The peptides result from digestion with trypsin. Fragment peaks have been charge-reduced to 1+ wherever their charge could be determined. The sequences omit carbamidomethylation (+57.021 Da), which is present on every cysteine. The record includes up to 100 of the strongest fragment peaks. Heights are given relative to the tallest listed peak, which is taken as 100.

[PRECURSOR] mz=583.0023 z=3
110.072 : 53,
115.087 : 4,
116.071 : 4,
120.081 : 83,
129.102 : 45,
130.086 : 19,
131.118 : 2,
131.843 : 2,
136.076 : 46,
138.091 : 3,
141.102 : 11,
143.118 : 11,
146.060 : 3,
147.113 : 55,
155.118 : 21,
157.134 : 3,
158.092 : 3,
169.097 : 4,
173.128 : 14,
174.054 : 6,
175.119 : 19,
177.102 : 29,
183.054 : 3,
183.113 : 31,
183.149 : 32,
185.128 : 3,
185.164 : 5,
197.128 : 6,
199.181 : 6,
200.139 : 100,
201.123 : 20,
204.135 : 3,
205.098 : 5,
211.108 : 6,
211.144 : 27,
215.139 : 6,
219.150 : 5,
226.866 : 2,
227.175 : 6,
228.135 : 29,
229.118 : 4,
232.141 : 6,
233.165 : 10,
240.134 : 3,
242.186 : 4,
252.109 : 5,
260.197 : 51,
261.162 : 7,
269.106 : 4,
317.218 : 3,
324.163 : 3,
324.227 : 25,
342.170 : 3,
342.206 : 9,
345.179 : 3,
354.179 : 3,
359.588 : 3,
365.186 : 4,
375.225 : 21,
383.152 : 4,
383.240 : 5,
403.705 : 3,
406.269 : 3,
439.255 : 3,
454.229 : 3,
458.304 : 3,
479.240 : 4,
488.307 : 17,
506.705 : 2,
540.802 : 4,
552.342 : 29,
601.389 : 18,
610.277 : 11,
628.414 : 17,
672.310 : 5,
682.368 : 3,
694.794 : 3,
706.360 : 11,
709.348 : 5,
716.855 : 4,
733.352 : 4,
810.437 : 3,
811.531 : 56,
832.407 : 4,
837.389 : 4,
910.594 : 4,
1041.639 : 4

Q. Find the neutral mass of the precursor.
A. Take the m/z, subtract 1.00728, multiply what remains by 3, and you get 1745.985 Da.

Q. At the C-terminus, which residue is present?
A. Lysine, i.e. K.

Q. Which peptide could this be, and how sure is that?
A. {"NLNINHMVPILLDLK": 0.99}

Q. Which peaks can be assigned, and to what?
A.
  200.139 a2
  811.531 y7
  147.113 y1
  110.072 immonium H
  260.197 y2
  129.102 y1-H2O
  552.342 internal PILLD
  228.135 b2
  324.227 internal PIL
  375.225 y3
  130.086 y1-NH3
  601.389 y5
  488.307 y4
  706.360 b6
  211.108 b2-NH3
  1041.639 y9
  383.152 internal NHM
  910.594 y8
  242.186 y2-H2O
  837.389 b7
  406.269 y7^2
  324.163 b3-H2O

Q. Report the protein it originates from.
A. RNA (guanine-9-)-methyltransferase domain-containing protein 1 (SFRICE_000083, A0A2H1X2X7, Spodoptera frugiperda), residues 329 to 343; it is shared, with other genes numbering 1.

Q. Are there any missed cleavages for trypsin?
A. Missed sites: 0.

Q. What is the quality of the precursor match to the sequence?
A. The error is -0.7 ppm, given a calculated m/z of 583.0027.